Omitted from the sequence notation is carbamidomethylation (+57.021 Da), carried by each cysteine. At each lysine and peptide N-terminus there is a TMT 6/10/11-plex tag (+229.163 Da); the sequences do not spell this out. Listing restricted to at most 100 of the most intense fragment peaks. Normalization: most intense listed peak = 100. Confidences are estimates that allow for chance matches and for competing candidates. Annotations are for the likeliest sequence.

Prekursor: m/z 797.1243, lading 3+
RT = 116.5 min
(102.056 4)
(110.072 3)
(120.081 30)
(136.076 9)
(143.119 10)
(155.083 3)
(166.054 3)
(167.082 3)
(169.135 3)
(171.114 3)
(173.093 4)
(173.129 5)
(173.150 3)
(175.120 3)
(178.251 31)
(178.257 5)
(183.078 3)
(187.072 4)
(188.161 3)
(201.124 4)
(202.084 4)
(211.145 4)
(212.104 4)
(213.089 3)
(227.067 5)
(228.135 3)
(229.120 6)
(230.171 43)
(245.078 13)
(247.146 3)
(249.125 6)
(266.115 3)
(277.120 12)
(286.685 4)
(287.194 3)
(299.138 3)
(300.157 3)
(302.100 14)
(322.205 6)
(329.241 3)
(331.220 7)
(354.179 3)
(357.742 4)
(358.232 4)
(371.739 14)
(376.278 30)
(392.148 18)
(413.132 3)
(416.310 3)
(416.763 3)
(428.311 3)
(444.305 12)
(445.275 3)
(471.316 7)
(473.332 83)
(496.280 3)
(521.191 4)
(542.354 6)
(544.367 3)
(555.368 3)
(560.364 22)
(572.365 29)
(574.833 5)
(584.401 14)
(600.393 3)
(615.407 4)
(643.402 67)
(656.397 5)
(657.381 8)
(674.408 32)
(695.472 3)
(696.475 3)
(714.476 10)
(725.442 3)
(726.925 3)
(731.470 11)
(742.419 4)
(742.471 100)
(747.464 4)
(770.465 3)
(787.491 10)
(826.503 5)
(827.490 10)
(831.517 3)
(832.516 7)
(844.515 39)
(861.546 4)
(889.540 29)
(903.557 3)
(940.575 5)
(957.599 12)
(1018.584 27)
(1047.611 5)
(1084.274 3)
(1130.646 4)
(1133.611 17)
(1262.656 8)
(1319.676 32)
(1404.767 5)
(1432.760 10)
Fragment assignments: y(1) (376.278), y(2) (473.332), y(3) (560.364), y(4) (674.408), y(5) (787.491), y(6) (844.515), y(7) (957.599), b(1) (331.220), b(2) (444.305), b(3) (572.365), b(4) (643.402), b(5) (742.471), b(6) (889.540), b(7) (1018.584), b(8) (1133.611), b(9) (1262.656), b(10) (1319.676), b(11) (1432.760), y(3)-H2O (542.354), y(4)-H2O (656.397), y(4)-NH3 (657.381), y(5)-NH3 (770.465), y(6)-H2O (826.503), y(6)-NH3 (827.490), y(7)-NH3 (940.575), b(5)-NH3 (725.442), a(2) (416.310), a(3) (544.367), a(4) (615.407), a(5) (714.476), a(6) (861.546), a(11) (1404.767), AV-CO internal (143.119), AV internal (171.114), EG internal (187.072), NS internal (202.084), ED-H2O internal (227.067), LN internal (228.135), ED internal (245.078), VF internal (247.146), FE-CO internal (249.125), FE internal (277.120), NSP internal (299.138), EGL internal (300.157), DEG internal (302.100), FED internal (392.148), FEDE internal (521.191), immonium E (102.056), immonium F (120.081), tag ion (230.171)
Possible sequences:
- TLQAVFEDEGLIGLNSPK, probability 99%
Modifications: only the fixed ones; Theoretical neutral mass: 2388.3306 Da; Share of listed intensity explained: 77%; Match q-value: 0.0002; Protein's organism: Desulfitobacterium hafniense; Residues whose order the peaks leave open: none

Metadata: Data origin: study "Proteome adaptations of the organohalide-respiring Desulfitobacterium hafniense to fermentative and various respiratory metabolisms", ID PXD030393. Derived from Desulfitobacterium hafniense DCB-2. Sample details: strain: DCB-2; material: cells; extract: OFF-Gel peptide fraction; fraction: 01. Enzyme: trypsin. Acquired on Orbitrap Fusion Lumos with HCD.